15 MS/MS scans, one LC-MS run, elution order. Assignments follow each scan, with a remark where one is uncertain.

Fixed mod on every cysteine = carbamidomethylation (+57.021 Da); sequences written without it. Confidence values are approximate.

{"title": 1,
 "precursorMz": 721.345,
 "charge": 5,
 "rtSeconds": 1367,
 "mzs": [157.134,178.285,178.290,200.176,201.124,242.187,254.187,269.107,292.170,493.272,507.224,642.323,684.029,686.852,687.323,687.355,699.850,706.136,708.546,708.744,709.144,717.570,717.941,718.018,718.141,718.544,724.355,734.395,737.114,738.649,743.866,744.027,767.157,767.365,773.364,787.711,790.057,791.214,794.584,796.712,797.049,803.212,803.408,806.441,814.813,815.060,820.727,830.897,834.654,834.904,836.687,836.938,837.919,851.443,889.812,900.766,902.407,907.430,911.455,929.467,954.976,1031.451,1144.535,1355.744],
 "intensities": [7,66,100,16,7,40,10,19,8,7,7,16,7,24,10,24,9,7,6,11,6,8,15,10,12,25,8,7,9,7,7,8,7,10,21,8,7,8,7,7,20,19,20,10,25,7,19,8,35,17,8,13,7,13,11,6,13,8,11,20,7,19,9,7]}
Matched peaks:
ion	m/z
y7	773.364
b20^3 M+1	797.049
b2	269.107
y9	1031.451
y6	642.323
precursor-NH3^5	717.941
y8	902.407
precursor-NH3^5 M+1	718.141
precursor-CH4SO^5 M+1	708.744
b11^2	687.323
y10	1144.535
y20^3	744.027
b20^3	796.712
b12^2	743.866
y9-H2O^2	507.224
precursor-CH4SO^5	708.546
Call: MHQFDKVEMVQIVRPEDSM[+15.9949]AALEEMTGHAEK
Confidence: probable
Modified residues: oxidation on M19 | Calculated mass: 3601.6673 Da | Source protein: Serine--tRNA ligase (serS, P0A8L3) | Precursor neutral mass: 3601.689 Da | Residues the ladder does not order: M1-H2, Q3-Q11, V13-A20, T26-K31

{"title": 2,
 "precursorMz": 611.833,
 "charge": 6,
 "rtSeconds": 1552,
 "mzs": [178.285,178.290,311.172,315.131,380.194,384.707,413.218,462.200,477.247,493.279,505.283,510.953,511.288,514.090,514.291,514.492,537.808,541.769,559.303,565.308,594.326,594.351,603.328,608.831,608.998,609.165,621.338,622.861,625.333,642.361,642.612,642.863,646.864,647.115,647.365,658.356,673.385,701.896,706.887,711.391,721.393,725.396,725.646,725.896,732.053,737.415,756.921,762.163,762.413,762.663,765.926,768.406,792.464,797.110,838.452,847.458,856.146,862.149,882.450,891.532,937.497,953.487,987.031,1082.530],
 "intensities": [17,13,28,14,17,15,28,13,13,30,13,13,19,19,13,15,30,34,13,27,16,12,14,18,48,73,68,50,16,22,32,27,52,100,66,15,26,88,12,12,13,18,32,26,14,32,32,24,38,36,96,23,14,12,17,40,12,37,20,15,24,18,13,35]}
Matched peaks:
ion	m/z
y16^2	765.926
y14^2	701.896
precursor-NH3^6 M+1	609.165
b5	621.338
y12^2	622.861
precursor-NH3^6	608.998
y17^2	847.458
y26^3	862.149
b10	1082.530
b10^2	541.769
y16-H2O^2	756.921
y15^2	737.415
b4	493.279
y10^2	537.808
b7^2	413.218
b5^2	311.172
y17^3	565.308
y13^2	673.385
b18^2	937.497
b6	768.406
b8	882.450
int PVEGK	511.288
b9	953.487
precursor-H2O^6	608.831
y17-H2O^2	838.452
b3	380.194
b18^3	625.333
b6^2	384.707
b19^3	658.356
b5-H2O	603.328
int GGAE	315.131
b19^2	987.031
b9^2	477.247
y16^3	510.953
y11^2	594.351
Call: EHLIQFGGAEPVEGKPIAVYGAGTGLGVAHLVHVDK
Confidence: probable
Modified residues: none | Calculated mass: 3664.9366 Da | Source protein: Glucokinase (glk, P0A6V9) | Precursor neutral mass: 3664.954 Da | Residues the ladder does not order: E1-L3, P11-A18, G27-K36

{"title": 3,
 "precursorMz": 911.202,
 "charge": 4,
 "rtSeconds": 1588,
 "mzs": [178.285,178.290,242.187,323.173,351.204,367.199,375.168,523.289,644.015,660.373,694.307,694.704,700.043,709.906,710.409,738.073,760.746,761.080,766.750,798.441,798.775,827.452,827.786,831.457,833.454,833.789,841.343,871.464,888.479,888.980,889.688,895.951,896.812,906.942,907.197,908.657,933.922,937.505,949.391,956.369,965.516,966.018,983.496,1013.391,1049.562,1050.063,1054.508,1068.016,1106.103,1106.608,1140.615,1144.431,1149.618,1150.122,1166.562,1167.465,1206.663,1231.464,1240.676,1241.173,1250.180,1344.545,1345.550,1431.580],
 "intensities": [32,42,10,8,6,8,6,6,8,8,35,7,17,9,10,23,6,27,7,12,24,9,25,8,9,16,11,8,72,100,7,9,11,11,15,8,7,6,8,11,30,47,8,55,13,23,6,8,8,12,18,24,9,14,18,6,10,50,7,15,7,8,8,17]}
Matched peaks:
ion	m/z
b16^2 M+1	888.980
b16^2	888.479
y9	1013.391
y11	1231.464
b18^2 M+1	966.018
y6	694.307
b18^2	965.516
y10	1144.431
b20^2 M+1	1050.063
b22-H2O^2	1140.615
y13	1431.580
b20^3	700.043
b24^3 M+1	833.789
precursor-NH3^4 M+1	907.197
b24-NH3^2	1241.173
b22^2 M+1	1150.122
b20^2	1049.562
b21^2 M+1	1106.608
y7	841.343
precursor-NH3^4	906.942
y8	956.369
b13^2 M+1	710.409
b13^2	709.906
b24^3	833.454
b22^2	1149.618
y12 M+1	1345.550
b15^2	831.457
b21^2	1106.103
y12	1344.545
y3	367.199
b28^3	983.496
y9-CH4SO	949.391
b12^2	660.373
b18^3	644.015
int PGPA	323.173
b22^3	766.750
y18^2	933.922
b24-H2O^2	1240.676
int PGPALS	523.289
y11-CH4SO	1167.465
Call: IIAVGHQHHLNVVGWNPGPALSISMGDM[+15.9949]PDDGYK
Confidence: probable
Modified residues: oxidation on M28 | Calculated mass: 3640.7555 Da | Source protein: Putative glucose-6-phosphate 1-epimerase (yeaD, P39173) | Precursor neutral mass: 3640.779 Da | Residues the ladder does not order: I1-V12, G14-W15, P17-G18, P19-A20, P29-D31, G32-K34

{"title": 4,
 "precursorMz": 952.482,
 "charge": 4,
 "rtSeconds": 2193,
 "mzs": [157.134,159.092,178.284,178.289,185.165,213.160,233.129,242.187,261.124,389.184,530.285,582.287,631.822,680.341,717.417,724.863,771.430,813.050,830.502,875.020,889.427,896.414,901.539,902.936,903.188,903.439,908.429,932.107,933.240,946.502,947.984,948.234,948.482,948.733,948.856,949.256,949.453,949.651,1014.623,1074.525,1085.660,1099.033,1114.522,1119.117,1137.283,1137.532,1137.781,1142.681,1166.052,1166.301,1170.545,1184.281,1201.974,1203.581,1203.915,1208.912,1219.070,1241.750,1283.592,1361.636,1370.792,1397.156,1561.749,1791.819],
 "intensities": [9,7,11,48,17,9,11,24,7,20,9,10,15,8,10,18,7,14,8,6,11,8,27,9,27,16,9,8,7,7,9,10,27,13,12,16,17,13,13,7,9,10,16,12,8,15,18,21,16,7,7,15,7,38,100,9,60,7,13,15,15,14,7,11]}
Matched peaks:
ion	m/z
y20^2	1219.070
b9	901.539
precursor-NH3^4 M+1	948.482
b12	1142.681
int PYQ	389.184
y23^2	1361.636
b14	1370.792
y24^2	1397.156
y20^3	813.050
precursor-NH3^4 M+2	948.733
b10	1014.623
y21^2	1283.592
y15	1791.819
precursor-NH3^4	948.234
b7	717.417
b11	1085.660
precursor-H2O^4	947.984
y4	530.285
y15^2	896.414
b8	830.502
b13	1241.750
y19^2	1170.545
y6	771.430
Call: KTSSLSILAIAGVEPYQEKPGEEYMNEAQLAHFR
Confidence: probable
Modified residues: none | Calculated mass: 3805.8985 Da | Source protein: RNA polymerase-binding transcription factor DksA (dksA, P0ABS3) | Precursor neutral mass: 3805.899 Da | Residues the ladder does not order: K1-I7, Y16-K19, P20-A28, Q29-L30, A31-R34

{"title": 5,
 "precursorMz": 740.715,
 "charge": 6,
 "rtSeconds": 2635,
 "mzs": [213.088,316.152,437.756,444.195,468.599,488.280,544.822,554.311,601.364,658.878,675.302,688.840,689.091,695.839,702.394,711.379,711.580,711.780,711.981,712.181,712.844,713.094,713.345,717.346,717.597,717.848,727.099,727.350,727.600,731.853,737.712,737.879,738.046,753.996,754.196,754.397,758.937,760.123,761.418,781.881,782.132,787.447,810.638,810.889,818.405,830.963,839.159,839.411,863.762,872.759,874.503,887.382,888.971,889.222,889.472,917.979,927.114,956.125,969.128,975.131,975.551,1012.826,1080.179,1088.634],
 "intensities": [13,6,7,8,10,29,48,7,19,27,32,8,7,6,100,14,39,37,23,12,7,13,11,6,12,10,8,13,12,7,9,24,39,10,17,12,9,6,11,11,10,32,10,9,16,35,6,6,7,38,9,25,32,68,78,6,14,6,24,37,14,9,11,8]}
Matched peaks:
ion	m/z
y12^2	702.394
y9^2	544.822
precursor-NH3^6 M+1	738.046
b23^3	872.759
b26^3	975.131
y15^2	830.963
b6	675.302
y14^2	787.447
y8^2	488.280
y11^2	658.878
b8	887.382
precursor-NH3^6	737.879
y10^2	601.364
b22^3	818.405
b24^3	927.114
y8	975.551
int PD	213.088
y6	761.418
b29^3	1080.179
y12^3	468.599
y13^2	758.937
y7	874.503
b27^3	1012.826
precursor-H2O^6	737.712
y9	1088.634
y7^2	437.756
y15^3	554.311
int ISD	316.152
b25^3	956.125
b15^2	839.411
Call: LPYGDEPDPITHLQTVAPHHAYYYSGISDILTLDETIKR
Confidence: probable
Modified residues: none | Calculated mass: 4438.2121 Da | Source protein: Uncharacterized protein YjjI (yjjI, P37342) | Precursor neutral mass: 4438.246 Da | Residues the ladder does not order: L1-E6, P7-D8, P9-T15, V16-Y22, D34-R39

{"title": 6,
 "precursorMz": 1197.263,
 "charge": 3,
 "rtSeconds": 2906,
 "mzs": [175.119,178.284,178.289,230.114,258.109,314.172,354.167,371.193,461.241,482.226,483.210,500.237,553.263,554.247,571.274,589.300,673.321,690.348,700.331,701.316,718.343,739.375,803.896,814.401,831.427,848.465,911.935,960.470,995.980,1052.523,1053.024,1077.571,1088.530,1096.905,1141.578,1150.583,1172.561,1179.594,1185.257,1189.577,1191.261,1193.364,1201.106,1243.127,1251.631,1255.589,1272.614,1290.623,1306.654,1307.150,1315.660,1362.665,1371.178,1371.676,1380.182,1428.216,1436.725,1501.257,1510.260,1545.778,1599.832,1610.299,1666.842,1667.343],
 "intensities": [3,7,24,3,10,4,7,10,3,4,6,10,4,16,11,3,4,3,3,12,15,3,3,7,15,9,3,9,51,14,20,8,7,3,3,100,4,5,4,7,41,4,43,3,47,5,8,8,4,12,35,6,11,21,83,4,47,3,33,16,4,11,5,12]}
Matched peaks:
ion	m/z
y20^2	1150.583
y24^2	1380.182
y17^2	995.980
y25^2	1436.725
y22^2	1251.631
y21^2	1201.106
precursor-H2O^3	1191.261
y23^2	1315.660
y26^2	1510.260
y24-H2O^2 M+1	1371.676
y18^2 M+1	1053.024
b5-NH3	554.247
y27^2	1545.778
b6	718.343
b7	831.427
y18^2	1052.523
y29^2 M+1	1667.343
b6-NH3	701.316
y23-NH3^2	1307.150
b5	571.274
y24-H2O^2	1371.178
y28^2	1610.299
b4	500.237
b3	371.193
b2	258.109
y7	848.465
b8	960.470
b11	1290.623
b11-H2O	1272.614
y9	1077.571
b10	1189.577
b7-NH3	814.401
b3-NH3	354.167
b9	1088.530
b4-NH3	483.210
b24-H2O^2	1362.665
y29^2	1666.842
y25-NH3^2	1428.216
int LEA	314.172
b14	1599.832
b4-H2O	482.226
b10-NH3	1172.561
y23-H2O^2	1306.654
b5-H2O	553.263
y13^2	803.896
a2	230.114
b6-H2O	700.331
y15^2	911.935
a6	690.348
y22-NH3^2	1243.127
int LEAF	461.241
y12^2	739.375
y26-H2O^2	1501.257
y1	175.119
y20-H2O^2	1141.578
Call: QELEAFIEQTTPVLPASEEERDTQPTLSFQR
Confidence: secure
Modified residues: none | Calculated mass: 3588.7584 Da | Source protein: ATP-dependent Clp protease ATP-binding subunit ClpA (clpA, P0ABI1) | Precursor neutral mass: 3588.767 Da | Residues the ladder does not order: Q1-E2, P12-V13, P15-A16, S17-E18, E20-D22, T23-Q24, P25-Q30

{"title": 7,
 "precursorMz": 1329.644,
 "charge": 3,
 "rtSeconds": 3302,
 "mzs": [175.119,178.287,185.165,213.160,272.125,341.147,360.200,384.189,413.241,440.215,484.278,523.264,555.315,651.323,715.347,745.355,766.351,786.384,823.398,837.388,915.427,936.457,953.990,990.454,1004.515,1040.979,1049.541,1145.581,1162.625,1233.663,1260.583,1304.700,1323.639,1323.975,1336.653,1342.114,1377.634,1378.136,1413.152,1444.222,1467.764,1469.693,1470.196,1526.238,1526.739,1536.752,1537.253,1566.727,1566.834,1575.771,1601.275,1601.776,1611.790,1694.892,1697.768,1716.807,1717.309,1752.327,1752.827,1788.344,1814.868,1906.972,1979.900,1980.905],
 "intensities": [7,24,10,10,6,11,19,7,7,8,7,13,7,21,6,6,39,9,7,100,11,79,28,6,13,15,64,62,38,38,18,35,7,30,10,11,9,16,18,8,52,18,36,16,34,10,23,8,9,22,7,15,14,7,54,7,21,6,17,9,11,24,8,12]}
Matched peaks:
ion	m/z
y7	837.388
y8	936.457
y9	1049.541
y22^2	1145.581
b16	1697.768
y13	1467.764
y6	766.351
y11	1233.663
y10	1162.625
b29^2 M+1	1470.196
y12	1304.700
b30^2 M+1	1526.739
precursor-NH3^3	1323.975
y17^2	953.990
y17	1906.972
y29^2 M+1	1537.253
b31^2	1575.771
y32^2 M+1	1717.309
y5	651.323
y3	360.200
b25^2	1260.583
b29^2	1469.693
b28^2	1413.152
y33^2 M+1	1752.827
b27^2 M+1	1378.136
b30^2	1526.238
y30^2 M+1	1601.776
b21^2	1040.979
y18^2	1004.515
y4	523.264
b20 M+1	1980.905
b9	915.427
b26^2	1342.114
int PDQ	341.147
y29^2	1536.752
y25^2	1336.653
a2	185.165
b2	213.160
y14	1566.834
b8	786.384
b27^2	1377.634
b20	1979.900
b15	1566.727
int PDQV	440.215
y1	175.119
y32^2	1716.807
b6	555.315
y30^2	1601.275
b5	484.278
int PGGAT	384.189
y15	1694.892
b4	413.241
precursor-H2O^3	1323.639
y33^2	1752.327
b20^2	990.454
int AEA	272.125
b7	715.347
Call: IVAEAACAEGETIHNMPGGATPDQVYAALLVADQYGQR
Confidence: secure
Modified residues: only the fixed ones | Calculated mass: 3985.8939 Da | Source protein: Glycerol dehydrogenase (gldA, P0A9S5) | Precursor neutral mass: 3985.910 Da | Residues the ladder does not order: I1-V2, A3-E4, G10-I13, H14-N15, P17-A20, P22-D23, G36-Q37

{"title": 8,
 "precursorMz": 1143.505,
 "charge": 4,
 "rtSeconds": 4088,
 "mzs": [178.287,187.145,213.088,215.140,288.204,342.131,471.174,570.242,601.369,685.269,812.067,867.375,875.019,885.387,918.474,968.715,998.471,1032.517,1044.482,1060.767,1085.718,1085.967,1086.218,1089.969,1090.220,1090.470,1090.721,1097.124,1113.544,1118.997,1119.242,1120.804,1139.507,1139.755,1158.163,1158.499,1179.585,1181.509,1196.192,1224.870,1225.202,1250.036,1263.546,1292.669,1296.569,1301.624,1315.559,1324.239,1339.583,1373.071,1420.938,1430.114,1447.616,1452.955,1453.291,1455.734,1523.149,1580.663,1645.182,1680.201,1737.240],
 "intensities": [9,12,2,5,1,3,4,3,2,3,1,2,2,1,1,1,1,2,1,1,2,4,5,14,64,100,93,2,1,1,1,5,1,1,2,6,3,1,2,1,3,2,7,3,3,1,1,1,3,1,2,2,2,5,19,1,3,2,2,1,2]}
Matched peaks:
ion	m/z
y37^4 M+2	1090.470
y37^4 M+3	1090.721
y37^4 M+1	1090.220
y37^3 M+1	1453.291
y37^4	1089.969
a2	187.145
y29^3 M+1	1158.499
b2	215.140
y37^3	1452.955
y10	1179.585
y31^3 M+1	1225.202
y11	1292.669
y29^3	1158.163
y9	1032.517
y5	601.369
y20^2	1250.036
y2	288.204
y12	1455.734
y19^2	1181.509
y21^2	1315.559
y28^2	1680.201
y31^3	1224.870
y8	918.474
y22^2	1373.071
Call: TLPDEEVDSILAEDGEIDMHCDYCGNHYLFNAMDIAEIR
Confidence: probable
Modified residues: only the fixed ones | Calculated mass: 4569.9709 Da | Source protein: 33 kDa chaperonin (hslO, P0A6Y7) | Precursor neutral mass: 4569.991 Da | Residues the ladder does not order: T1-L2, P3-D8, S9-I10, A12-I17, C21-H27, A32-D34, I35-E37, I38-R39

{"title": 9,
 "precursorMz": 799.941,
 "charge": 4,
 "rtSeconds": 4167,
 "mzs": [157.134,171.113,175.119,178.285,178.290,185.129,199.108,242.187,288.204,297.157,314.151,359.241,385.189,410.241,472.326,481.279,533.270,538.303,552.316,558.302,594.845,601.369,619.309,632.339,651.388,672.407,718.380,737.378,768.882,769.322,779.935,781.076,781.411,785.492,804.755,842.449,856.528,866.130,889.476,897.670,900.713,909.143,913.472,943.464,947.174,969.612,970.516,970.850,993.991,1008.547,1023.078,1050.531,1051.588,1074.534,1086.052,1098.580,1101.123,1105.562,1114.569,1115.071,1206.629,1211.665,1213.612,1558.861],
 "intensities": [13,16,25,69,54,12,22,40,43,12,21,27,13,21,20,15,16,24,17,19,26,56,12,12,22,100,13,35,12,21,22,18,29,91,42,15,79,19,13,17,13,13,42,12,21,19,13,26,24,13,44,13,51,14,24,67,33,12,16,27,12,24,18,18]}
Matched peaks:
ion	m/z
y6	672.407
y7	785.492
y8	856.528
y5	601.369
y2	288.204
b19^2	913.472
b23^2 M+1	1115.071
y3	359.241
y1	175.119
b5	410.241
y4	472.326
y9	969.612
b13	1213.612
b7	552.316
b23^2	1114.569
b6	481.279
b4	297.157
b25^2	1206.629
b23-H2O^2	1105.562
Call: AGPALAAGCTMVLKPASQTPFSALALAELAIR
Confidence: probable
Modified residues: only the fixed ones | Calculated mass: 3195.7148 Da | Source protein: Succinate-semialdehyde dehydrogenase [NADP(+)] GabD (gabD, P25526) | Precursor neutral mass: 3195.735 Da | Residues the ladder does not order: A1-A4, G8-L13, K14-T19, P20-A23

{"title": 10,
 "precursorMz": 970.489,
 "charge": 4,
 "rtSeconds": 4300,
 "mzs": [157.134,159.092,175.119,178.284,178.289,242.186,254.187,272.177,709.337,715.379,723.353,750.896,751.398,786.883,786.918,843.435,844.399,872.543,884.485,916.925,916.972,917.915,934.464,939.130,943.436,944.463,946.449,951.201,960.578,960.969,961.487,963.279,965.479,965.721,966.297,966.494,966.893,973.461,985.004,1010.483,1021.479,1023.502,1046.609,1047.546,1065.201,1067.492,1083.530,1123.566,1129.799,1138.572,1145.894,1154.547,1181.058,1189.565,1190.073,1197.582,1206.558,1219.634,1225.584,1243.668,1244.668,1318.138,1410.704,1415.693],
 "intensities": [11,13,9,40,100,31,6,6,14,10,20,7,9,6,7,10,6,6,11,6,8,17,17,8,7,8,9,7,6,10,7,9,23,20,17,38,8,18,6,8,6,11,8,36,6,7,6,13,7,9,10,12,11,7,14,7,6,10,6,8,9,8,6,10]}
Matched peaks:
ion	m/z
b10	1047.546
y17^2	917.915
b9	934.464
y22^2	1190.073
y6	709.337
Imm-W	159.092
y21^2	1154.547
y22-H2O^2	1181.058
b16^2	843.435
b13^2	715.379
b14^2 M+1	751.398
b12 M+1	1244.668
y1	175.119
y9	1010.483
b17^2	916.972
b12	1243.668
b14^2	750.896
y23^2	1225.584
y16^2	844.399
Call: AVHPLTGEEIPVWAANFVLM[+15.9949]EYGTGAVMAVPGHDQR
Confidence: probable
Modified residues: oxidation on M20 | Calculated mass: 3877.8920 Da | Source protein: Leucine--tRNA ligase (leuS, Q8XBN8) | Precursor neutral mass: 3877.927 Da | Residues the ladder does not order: A1-E9, P11-V12, V18-L19, E21-V27, M28-V30, P31-Q35

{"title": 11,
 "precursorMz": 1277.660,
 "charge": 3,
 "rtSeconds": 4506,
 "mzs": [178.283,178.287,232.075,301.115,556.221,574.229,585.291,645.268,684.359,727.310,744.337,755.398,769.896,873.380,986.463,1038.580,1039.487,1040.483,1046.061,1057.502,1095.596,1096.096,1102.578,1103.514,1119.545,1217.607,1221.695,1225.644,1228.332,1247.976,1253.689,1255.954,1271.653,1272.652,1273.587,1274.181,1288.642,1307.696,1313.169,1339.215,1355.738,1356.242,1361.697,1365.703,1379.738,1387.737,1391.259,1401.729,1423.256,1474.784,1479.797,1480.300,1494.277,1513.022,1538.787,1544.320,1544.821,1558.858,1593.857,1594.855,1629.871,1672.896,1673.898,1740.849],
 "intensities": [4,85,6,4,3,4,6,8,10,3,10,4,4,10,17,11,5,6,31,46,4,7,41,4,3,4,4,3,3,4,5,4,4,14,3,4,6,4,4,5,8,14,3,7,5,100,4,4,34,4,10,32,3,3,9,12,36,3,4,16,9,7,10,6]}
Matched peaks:
ion	m/z
y27^2	1387.737
b10	1057.502
y10	1102.578
y30^2 M+1	1544.821
y28^2	1423.256
y29^2 M+1	1480.300
y20^2	1046.061
b9	986.463
y27-CH4SO^2 M+1	1356.242
y30^2	1544.320
y10-CH4SO	1038.580
b8	873.380
y29^2	1479.797
b7	744.337
y14	1538.787
b6	645.268
y27-CH4SO^2	1355.738
y21^2 M+1	1096.096
b2	232.075
int PGDTTL	585.291
b10-NH3	1040.483
b17	1740.849
y12	1288.642
y26^2	1339.215
b10-H2O	1039.487
b5	574.229
y13	1401.729
int NDA	301.115
precursor-H2O^3	1271.653
y28-CH4SO^2	1391.259
y31^2	1593.857
y14^2	769.896
b26^2	1307.696
y11	1217.607
y21^2	1095.596
y14-CH4SO	1474.784
b5-H2O	556.221
b7-NH3	727.310
Call: ACLNDAVELAPGDTTLVPTGLAIHIADPSLAAMM[+15.9949]LPR
Confidence: uncertain
Other candidates: ACLNDAVELAPGDTTLVPTGLAIHIADPSLAAM[+15.9949]MLPR, uncertain
Source protein: Deoxyuridine 5'-triphosphate nucleotidohydrolase (dut, P06968) | Precursor neutral mass: 3829.958 Da

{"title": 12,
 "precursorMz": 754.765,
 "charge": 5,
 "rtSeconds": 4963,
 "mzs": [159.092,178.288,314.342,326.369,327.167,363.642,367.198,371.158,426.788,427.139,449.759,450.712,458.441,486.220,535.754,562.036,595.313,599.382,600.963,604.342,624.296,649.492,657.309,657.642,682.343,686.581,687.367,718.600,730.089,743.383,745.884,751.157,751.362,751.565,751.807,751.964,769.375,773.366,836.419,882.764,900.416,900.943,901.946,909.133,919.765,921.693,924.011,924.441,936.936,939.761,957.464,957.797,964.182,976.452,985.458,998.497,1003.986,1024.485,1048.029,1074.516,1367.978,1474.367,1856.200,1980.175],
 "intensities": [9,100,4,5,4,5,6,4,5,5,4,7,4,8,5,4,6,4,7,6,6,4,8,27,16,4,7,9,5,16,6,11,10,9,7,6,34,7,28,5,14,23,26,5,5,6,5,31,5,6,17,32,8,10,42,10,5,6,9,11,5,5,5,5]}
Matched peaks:
ion	m/z
y17^2	985.458
y7	769.375
b25^3 M+1	957.797
b24^3	924.441
b15^2	836.419
b16^2	900.943
b25^3	957.464
y6	682.343
b14^2	743.383
y8	900.416
precursor-H2O^5	751.157
precursor-NH3^5	751.362
y17-H2O^2	976.452
Imm-W	159.092
precursor-NH3^5 M+1	751.565
y17^3	657.309
b16^3	600.963
y8^2	450.712
y3	367.198
y5	595.313
y16^2	936.936
Call: SKLQLGGVFHMATDWEPYAEHMLEVMSSIDGYK
Confidence: probable
Modified residues: none | Calculated mass: 3768.7626 Da | Source protein: tRNA (guanine-N(7)-)-methyltransferase (trmB, P0A8I6) | Precursor neutral mass: 3768.789 Da | Residues the ladder does not order: S1-D14, Y18-E24, I29-D30, G31-K33

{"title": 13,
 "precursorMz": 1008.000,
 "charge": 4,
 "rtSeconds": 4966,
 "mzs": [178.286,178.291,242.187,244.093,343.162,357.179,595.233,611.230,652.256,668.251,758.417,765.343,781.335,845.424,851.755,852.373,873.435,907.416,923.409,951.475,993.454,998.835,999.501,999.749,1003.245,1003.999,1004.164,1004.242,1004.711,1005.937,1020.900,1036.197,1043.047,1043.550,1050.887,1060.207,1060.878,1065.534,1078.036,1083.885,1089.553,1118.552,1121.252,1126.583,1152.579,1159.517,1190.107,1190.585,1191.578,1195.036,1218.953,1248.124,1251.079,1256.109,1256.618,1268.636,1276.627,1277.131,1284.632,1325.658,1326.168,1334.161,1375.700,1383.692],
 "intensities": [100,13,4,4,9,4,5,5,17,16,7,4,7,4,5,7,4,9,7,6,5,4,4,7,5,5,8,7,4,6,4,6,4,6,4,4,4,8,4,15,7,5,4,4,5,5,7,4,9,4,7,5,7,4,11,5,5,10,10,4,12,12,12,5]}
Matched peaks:
ion	m/z
y5	668.251
b25^2	1375.700
b24^2	1326.168
b23^2 M+1	1277.131
int VQD	343.162
b21^2	1191.578
y8	923.409
y6	781.335
y7	852.373
b28^3	1036.197
b18-H2O^2	1003.999
y25-H2O^2	1383.692
b22^2	1248.124
b23^2	1276.627
b20-NH3^2	1118.552
y4	611.230
b31^3	1121.252
int NEI	357.179
Call: ELEAAMRDDTILVSIMHVNNEIGVVQDIAAIGEM[+15.9949]CR
Confidence: probable
Modified residues: oxidation on M34 | Calculated mass: 4027.9475 Da | Source protein: Cysteine desulfurase IscS (iscS, P0A6B9) | Precursor neutral mass: 4027.971 Da | Residues the ladder does not order: E1-E21, Q26-I28, E33-R36

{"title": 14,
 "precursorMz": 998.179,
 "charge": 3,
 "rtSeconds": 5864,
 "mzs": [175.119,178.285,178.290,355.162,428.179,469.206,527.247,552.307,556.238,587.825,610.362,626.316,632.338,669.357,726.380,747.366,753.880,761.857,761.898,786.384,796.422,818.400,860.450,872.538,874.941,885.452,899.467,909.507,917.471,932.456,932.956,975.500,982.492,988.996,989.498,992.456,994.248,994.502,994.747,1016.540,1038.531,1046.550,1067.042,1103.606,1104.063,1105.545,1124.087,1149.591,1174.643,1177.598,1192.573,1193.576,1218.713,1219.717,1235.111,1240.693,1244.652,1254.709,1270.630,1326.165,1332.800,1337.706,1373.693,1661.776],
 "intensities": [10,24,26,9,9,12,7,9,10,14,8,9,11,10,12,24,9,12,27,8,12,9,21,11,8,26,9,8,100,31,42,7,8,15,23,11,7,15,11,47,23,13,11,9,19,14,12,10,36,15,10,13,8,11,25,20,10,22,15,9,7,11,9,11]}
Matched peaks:
ion	m/z
y9	917.471
y10	1016.540
b17^2 M+1	932.956
b17^2	932.456
y7	747.366
b18^2 M+1	989.498
b19^2	1038.531
y8	860.450
b18^2	988.996
y6	632.338
b20^2	1067.042
y1	175.119
y12	1244.652
y25^2	1326.165
b14^2	753.880
y9-H2O	899.467
y13	1373.693
int PAAD	355.162
b16^2	874.941
Call: IDLPAADPERVAEEIEDIVGIDATDAVR
Confidence: probable
Modified residues: none | Calculated mass: 2991.5037 Da | Source protein: Elongation factor 4 (lepA, P60787) | Precursor neutral mass: 2991.515 Da | Residues the ladder does not order: I1-L3, P4-E14, A23-V27

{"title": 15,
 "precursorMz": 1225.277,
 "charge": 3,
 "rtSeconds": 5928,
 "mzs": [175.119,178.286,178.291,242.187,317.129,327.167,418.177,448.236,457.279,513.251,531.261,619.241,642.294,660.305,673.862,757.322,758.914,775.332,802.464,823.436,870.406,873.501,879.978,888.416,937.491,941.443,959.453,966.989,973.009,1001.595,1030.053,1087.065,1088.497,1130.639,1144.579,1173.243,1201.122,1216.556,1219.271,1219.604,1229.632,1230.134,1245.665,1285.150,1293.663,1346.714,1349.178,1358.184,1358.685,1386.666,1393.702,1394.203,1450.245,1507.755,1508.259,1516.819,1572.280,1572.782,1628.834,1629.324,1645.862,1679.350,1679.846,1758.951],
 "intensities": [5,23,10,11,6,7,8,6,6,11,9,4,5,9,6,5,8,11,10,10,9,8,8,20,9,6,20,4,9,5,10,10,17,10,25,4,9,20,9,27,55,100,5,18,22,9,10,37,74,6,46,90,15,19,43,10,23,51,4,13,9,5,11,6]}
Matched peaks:
ion	m/z
y24^2 M+1	1230.134
y27^2 M+1	1394.203
y26^2 M+1	1358.685
y24^2	1229.632
y30^2 M+1	1572.782
y27^2	1393.702
y29^2 M+1	1508.259
y26^2	1358.184
precursor-NH3^3	1219.604
y22^2	1144.579
y30^2	1572.280
y25^2	1293.663
b9	959.453
b8	888.416
b11	1216.556
y29^2	1507.755
y25-NH3^2	1285.150
b10	1088.497
y28^2	1450.245
y31^2 M+1	1629.324
b5-H2O	513.251
y32^2 M+1	1679.846
b7	775.332
y21^2	1087.065
y15	1516.819
y11	1130.639
y8	802.464
y26-H2O^2	1349.178
y16^2	823.436
y19^2	973.009
y13	1346.714
b5	531.261
precursor-H2O^3	1219.271
y23^2	1201.122
y18^2	937.491
y16	1645.862
b6	660.305
b8-H2O	870.406
y9	873.501
b4	418.177
y17^2	879.978
y15^2	758.914
b9-H2O	941.443
y4	448.236
b3	317.129
y13^2	673.862
b13	1386.666
y17	1758.951
y10	1001.595
y12	1245.665
b7-H2O	757.322
y1	175.119
y32^2	1679.350
b6-H2O	642.294
y31^2	1628.834
y33^3	1173.243
Call: GVCTLEDLAEQGIDDLADIEGLTDEKAGALIMAAR
Confidence: secure
Modified residues: only the fixed ones | Calculated mass: 3672.7863 Da | Source protein: Transcription termination/antitermination protein NusA (nusA, P0AFF8) | Precursor neutral mass: 3672.809 Da | Residues the ladder does not order: G1-V2, D15-L16, G21-L22, G28-I31, M32-A34

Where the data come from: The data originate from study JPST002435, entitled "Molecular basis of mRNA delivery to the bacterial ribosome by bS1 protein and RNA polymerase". This sample is of Escherichia coli origin. The study examines how the 30S ribosomal subunit is recruited to mRNAs by ribosomal protein bS1 and RNA polymerase, combining cryo-EM, single-molecule fluorescence and whole-cell cross-linking mass spectrometry. These runs are peptide size-exclusion fractions of one cross-linked E. coli sample enriched by RNA polymerase (RpoB) pull-down, each injected once or twice. Protease for the digest: trypsin. Instrument: Orbitrap Fusion Lumos; fragmentation: HCD.